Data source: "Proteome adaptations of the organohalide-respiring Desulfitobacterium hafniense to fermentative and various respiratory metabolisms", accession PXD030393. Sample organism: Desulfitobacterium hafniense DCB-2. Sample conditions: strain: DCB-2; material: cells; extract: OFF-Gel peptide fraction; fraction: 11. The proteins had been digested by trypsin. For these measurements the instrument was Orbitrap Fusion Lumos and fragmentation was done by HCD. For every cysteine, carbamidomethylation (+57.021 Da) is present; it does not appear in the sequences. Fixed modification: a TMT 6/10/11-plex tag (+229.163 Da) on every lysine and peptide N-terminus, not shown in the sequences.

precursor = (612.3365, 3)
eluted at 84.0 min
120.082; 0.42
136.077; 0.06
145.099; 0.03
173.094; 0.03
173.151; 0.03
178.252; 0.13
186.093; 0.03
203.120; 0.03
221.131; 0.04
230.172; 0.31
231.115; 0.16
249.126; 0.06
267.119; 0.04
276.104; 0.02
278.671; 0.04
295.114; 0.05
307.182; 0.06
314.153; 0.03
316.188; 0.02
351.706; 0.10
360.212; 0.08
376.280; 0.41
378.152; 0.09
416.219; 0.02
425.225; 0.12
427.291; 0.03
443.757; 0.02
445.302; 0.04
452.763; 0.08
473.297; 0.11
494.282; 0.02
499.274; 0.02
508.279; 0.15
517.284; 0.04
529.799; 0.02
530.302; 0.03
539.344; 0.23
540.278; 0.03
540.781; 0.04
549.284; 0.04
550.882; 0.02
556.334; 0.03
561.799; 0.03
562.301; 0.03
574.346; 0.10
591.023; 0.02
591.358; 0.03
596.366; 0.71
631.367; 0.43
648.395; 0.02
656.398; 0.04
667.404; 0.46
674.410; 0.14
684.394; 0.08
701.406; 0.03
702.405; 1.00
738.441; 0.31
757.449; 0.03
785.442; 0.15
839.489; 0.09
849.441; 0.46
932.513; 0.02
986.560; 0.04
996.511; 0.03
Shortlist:
1. NITGAM[+31.9898]FTAAGYK	0.85
2. none of these	0.15
Mods: dioxidation on M6 | Elemental formula: C76[13C]8H133N17[15N]2O24S | Intensity explained: 51% | Backbone bonds with an ion: 7 of 12 | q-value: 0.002 | Source protein: Corrinoid protein DSY3155 (DSY3155, Q24SP8) | Location: 111-123 | Organism: Desulfitobacterium hafniense | Precursor neutral mass: 1833.988 Da | Order not fixed by the main ion series: N1-M6
Assigned peaks: 596.366 -> y3, 667.404 -> y4, 849.441 -> b6, 120.082 -> immonium F, 376.280 -> y1, 230.172 -> intact tag, 738.441 -> y5, 539.344 -> y2, 231.115 -> int. FT-H2O, 839.489 -> y6, 136.077 -> immonium Y, 249.126 -> int. FT, 986.560 -> y7, 221.131 -> int. FT-CO, 996.511 -> b7, 145.099 -> int. TA-CO, 173.094 -> int. TA